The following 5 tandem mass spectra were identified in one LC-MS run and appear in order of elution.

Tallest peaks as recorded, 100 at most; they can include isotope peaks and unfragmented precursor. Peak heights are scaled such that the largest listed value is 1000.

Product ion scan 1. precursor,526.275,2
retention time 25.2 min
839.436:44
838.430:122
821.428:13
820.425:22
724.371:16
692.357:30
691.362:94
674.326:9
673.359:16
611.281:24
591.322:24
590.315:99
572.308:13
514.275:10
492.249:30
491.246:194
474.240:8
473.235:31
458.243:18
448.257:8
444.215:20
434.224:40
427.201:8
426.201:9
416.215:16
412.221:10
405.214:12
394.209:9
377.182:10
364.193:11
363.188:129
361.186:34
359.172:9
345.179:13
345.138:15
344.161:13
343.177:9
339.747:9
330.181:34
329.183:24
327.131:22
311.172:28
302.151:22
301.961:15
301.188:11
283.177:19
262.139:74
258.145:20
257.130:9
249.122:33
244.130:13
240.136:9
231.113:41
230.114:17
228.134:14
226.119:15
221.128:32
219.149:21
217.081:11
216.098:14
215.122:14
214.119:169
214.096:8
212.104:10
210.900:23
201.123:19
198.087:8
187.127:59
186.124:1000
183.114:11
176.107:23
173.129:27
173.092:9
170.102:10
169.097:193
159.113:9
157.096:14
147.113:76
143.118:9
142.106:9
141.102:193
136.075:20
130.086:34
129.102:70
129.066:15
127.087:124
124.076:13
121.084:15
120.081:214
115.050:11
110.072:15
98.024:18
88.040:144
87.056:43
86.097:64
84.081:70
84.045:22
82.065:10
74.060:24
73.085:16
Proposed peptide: NVFTVGATDK
Certainty: 0.99
Intensity explained: 73%
Order taken from the database: N1-V2
Fragment matches: a2 186.124; imm F 120.081; y5 491.246; b2 214.119; imm D 88.040; y3 363.188; y8 838.430; y6 590.315; y7 691.362; y1 147.113; y2 262.139; y1-H2O 129.102; imm K-NH3 84.081; a2 13C 187.127; y8 13C 839.436; a1 87.056; int. FT-H2O 231.113; y4 434.224; b3 361.186; y1-NH3 130.086; int. FT 249.122; int. FT-CO 221.128; y5-H2O 473.235; y5 13C 492.249; int. TV-CO 173.129; int. TVGA 329.183; imm T 74.060; y6 13C 591.322; y8-H2O 820.425; int. TVG 258.145; int. TV 201.123; int. GAT 230.114; y4-H2O 416.215; int. GA 129.066; imm F 13C 121.084; int. GATD 345.138; b2 13C 215.122; int. VGA 228.134; int. VG 157.096; y6-H2O 572.308; y3-H2O 345.179; y8-H2O 13C 821.428; y2-H2O 244.130; b3-NH3 344.161; int. FTVG 405.214; int. TV-H2O 183.114; int. TD 217.081; y3 13C 364.193; int. GAT-H2O 212.104; b3-H2O 343.177; int. AT 173.092; int. TVG-H2O 240.136; y5-H2O 13C 474.240

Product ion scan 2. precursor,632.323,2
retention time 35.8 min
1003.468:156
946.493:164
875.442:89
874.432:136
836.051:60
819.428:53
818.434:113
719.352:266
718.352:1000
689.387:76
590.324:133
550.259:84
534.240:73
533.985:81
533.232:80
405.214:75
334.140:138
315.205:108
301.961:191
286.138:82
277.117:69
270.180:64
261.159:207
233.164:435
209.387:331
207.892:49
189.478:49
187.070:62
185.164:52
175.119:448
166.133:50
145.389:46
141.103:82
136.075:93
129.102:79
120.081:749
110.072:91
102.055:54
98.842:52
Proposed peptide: LFEGVPAPYDR
Certainty: 0.90
Intensity explained: 67%
Order taken from the database: L1-F2, G4-V5, P6-A7, P8-D10
Fragment matches: y6 718.352; imm F 120.081; y1 175.119; a2 233.164; y6 13C 719.352; b2 261.159; y9 1003.468; int. FEG 334.140; y8 874.432; imm Y 136.075; y8 13C 875.442; y4 550.259; int. EGV 286.138; y4-NH3 533.232; int. FE 277.117; int. EG 187.070; imm E 102.055

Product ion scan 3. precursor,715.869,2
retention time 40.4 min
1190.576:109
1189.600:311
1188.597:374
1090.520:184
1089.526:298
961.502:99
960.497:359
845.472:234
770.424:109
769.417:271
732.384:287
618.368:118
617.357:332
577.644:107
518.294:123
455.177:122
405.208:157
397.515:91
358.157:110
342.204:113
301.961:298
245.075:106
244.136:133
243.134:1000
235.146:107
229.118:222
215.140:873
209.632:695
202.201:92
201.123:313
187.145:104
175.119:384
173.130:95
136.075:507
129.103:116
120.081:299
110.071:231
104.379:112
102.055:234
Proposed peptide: IEVEDIDVITER
Certainty: 0.90
Intensity explained: 62%
Order taken from the database: I1-E2, T10-E11
Fragment matches: b2 243.134; a2 215.140; y1 175.119; y10 1188.597; y8 960.497; y5 617.357; int. EV-CO 201.123; y10 13C 1189.600; y9 1089.526; y6 732.384; y7 845.472; imm E 102.055; int. EV 229.118; y3 405.208; b2 13C 244.136; y4 518.294; b3 342.204; int. EVE 358.157; int. ED 245.075; y8 13C 961.502

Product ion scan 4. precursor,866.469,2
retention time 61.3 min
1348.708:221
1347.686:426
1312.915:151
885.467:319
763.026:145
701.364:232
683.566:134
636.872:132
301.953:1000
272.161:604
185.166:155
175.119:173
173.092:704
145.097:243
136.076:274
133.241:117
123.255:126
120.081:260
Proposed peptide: TAVIYDALLAYVTYR
Certainty: 0.90
Intensity explained: 49%
Order taken from the database: T1-A2, Y5-A10, Y11-Y14
Fragment matches: b2 173.092; b3 272.161; y11 1347.686; imm Y 136.076; a2 145.097; y5 701.364; y1 175.119

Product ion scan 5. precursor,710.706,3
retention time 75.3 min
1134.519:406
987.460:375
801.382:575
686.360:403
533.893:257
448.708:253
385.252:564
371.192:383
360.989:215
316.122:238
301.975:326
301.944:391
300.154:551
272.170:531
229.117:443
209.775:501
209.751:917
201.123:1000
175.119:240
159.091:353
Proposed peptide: DIAAILGVGSVFWDWDLPR
Certainty: 0.99
Intensity explained: 65%
Order taken from the database: D1-I2, I5-V11, W15-D16
Fragment matches: a2 201.123; y6 801.382; y3 385.252; b3 300.154; y2 272.170; b2 229.117; y8 1134.519; y5 686.360; b4 371.192; y7 987.460; imm W 159.091; y1 175.119

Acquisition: The study covers Hordeum vulgare and Rhizopus arrhizus. Conditions of this sample: treatment: solid-state fermentation with Rhizopus oryzae. Proteolysis: trypsin. Measured on Q Exactive HF (HCD).